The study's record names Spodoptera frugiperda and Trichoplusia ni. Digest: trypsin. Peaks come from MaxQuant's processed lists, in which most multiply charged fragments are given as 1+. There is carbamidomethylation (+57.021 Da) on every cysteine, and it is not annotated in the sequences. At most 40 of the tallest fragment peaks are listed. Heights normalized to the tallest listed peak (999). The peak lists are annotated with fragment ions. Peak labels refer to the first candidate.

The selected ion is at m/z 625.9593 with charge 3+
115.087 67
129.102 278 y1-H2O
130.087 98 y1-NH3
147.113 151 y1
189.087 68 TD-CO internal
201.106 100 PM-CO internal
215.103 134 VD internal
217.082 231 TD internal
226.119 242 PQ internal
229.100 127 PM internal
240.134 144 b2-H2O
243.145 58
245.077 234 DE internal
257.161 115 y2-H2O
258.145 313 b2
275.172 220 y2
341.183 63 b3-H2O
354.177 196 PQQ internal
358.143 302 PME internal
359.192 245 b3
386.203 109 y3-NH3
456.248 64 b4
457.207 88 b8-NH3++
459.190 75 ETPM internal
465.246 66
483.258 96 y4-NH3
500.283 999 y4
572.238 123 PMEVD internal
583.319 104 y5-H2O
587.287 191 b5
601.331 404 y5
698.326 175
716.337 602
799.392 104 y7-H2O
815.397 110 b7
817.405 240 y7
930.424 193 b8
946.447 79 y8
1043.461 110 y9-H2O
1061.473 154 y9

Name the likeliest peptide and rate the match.
KETPMEVDETDTPQQK
Chance of being right: 99%

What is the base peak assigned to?
The annotation at m/z 500.283 is y4, which stands for the last 4 residues (PQQK), charge 1+.